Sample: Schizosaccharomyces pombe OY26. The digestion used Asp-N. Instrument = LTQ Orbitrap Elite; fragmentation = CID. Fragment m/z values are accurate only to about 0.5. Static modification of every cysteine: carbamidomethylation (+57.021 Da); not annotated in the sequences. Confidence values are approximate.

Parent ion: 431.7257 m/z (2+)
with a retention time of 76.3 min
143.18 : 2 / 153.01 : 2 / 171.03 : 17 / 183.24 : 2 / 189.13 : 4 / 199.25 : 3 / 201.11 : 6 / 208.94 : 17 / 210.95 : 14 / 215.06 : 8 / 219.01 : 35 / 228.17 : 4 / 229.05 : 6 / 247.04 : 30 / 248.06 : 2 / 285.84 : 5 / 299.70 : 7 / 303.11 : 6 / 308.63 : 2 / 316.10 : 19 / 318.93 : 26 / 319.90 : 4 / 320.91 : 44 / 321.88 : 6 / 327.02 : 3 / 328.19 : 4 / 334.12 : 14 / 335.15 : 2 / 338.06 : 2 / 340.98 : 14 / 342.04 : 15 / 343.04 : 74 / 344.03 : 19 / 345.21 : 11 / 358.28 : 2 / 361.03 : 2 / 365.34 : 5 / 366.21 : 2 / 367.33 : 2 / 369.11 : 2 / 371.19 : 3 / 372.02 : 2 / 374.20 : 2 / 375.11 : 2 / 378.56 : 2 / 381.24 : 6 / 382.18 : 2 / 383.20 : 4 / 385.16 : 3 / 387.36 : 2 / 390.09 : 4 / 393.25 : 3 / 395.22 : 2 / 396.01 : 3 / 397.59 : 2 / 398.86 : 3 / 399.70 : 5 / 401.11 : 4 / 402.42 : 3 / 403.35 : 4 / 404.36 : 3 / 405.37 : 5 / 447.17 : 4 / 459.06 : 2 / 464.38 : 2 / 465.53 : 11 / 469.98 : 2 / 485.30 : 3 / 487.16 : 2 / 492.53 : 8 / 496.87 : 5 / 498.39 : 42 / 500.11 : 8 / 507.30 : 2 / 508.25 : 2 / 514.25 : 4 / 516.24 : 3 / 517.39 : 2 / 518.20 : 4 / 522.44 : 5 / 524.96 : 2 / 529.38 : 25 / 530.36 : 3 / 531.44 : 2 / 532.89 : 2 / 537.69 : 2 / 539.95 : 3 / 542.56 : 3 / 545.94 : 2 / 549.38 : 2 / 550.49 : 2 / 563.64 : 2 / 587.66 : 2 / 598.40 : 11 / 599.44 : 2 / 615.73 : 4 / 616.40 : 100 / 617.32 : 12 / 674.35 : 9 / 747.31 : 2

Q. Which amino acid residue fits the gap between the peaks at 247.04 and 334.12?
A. For a gap of 87.08, the match is serine (S), with residue mass 87.03.

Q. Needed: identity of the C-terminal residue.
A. Leucine or isoleucine, symbol L/I.

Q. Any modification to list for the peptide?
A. No reportable modification.

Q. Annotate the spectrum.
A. y_6+ at 616.40 | a_2+ at 219.01 | b_2+ at 247.04 | y_5+ at 529.38 | b_3-H2O+ at 316.10 | y_4++ at 208.94 | b_3+ at 334.12 | y_6+ M+1 at 617.32 | y_6-H2O+ at 598.40 | y_3+ at 345.21 | b_6+ at 674.35 | b_2-H2O+ at 229.05 | b_4+ at 447.17 | b_5+ at 518.20 | y_2+ at 189.13 | y_3-NH3+ at 328.19 | y_5+ M+1 at 530.36

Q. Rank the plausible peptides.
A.
1) DMSLARGL (0.99)

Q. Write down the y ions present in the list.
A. y2, y3, y4, y5 and y6.